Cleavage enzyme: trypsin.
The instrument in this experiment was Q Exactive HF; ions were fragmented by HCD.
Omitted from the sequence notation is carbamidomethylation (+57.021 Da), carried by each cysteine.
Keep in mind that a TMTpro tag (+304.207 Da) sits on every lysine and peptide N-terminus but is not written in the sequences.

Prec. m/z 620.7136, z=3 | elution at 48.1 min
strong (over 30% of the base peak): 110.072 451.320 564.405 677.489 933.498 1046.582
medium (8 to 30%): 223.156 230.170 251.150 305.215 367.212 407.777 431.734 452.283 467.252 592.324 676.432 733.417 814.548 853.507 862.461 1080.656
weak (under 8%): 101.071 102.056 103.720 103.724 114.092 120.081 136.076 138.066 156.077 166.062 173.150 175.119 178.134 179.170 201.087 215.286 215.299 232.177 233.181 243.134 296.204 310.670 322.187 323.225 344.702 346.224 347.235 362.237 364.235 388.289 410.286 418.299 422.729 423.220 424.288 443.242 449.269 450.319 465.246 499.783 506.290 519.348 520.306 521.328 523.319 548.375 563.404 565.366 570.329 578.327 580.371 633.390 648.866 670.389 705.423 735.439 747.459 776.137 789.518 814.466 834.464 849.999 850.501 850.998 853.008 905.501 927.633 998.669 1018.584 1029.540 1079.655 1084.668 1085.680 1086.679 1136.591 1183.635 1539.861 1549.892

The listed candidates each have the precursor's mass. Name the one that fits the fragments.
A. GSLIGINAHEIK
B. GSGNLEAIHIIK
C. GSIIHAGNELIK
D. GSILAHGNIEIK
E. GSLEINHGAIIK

GSGNLEAIHIIK, labeled B. Series b and y, matched ions: 5 for A, 17 for B, 8 for C, 5 for D and 8 for E.

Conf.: 99%
Peak labels:
y1: 451.320
y2: 564.405
y3: 677.489
y4: 814.548
y4^2: 407.777
y5: 927.633
y6: 998.669
y9^3: 452.283
b1: 362.237
b2: 449.269
b3: 506.290
b5: 733.417
b6: 862.461
b7: 933.498
b8: 1046.582
b9: 1183.635
b9^2: 592.324
b10^2: 648.866
a5: 705.423
a6: 834.464
a7: 905.501
a8: 1018.584
EA internal: 201.087
IH-CO internal: 223.156
LE internal: 243.134
IH internal: 251.150
AIH internal: 322.187
IHI internal: 364.235
imm. E: 102.056
imm. H: 110.072
whole tag: 305.215